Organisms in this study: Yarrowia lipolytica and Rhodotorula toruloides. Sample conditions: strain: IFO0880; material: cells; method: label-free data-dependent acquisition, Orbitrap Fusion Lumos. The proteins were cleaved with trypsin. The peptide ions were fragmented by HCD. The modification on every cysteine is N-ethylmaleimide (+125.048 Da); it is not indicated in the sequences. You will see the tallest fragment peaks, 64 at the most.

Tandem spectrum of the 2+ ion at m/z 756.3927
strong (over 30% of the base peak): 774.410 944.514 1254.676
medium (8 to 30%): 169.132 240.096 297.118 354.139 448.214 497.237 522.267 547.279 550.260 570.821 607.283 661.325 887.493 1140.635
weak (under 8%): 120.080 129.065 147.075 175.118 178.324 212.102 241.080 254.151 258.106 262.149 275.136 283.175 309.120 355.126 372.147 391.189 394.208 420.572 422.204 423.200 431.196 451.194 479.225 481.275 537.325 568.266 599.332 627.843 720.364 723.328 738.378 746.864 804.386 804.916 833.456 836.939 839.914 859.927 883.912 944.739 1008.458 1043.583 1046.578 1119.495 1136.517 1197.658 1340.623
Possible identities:
1) EQGGPVGLINVGESR [near certain, 99%]
Modifications: none
Calculated mass: 1510.7740 Da
Precursor error: -2.1 ppm
Explained intensity: 77%
Bonds covered: 13 of 14
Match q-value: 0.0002
Assigned peaks:
ion	m/z
y1	175.118
internal GGP	212.102
b2-18	240.096
b2-17	241.080
internal GPV	254.151
b2	258.106
y2	262.149
b3-18	297.118
b4-18	354.139
b4-17	355.126
b4	372.147
y3	391.189
y4	448.214
b5-18	451.194
y5	547.279
b6-18	550.260
b6	568.266
y11(2+)	570.821
y12(2+)	599.332
b7-18	607.283
y13(2+)	627.843
y6	661.325
b8-18	720.364
b8	738.378
y7	774.410
b9-18	833.456
y8	887.493
y9	944.514
y10	1043.583
y11	1140.635
y12	1197.658
y13	1254.676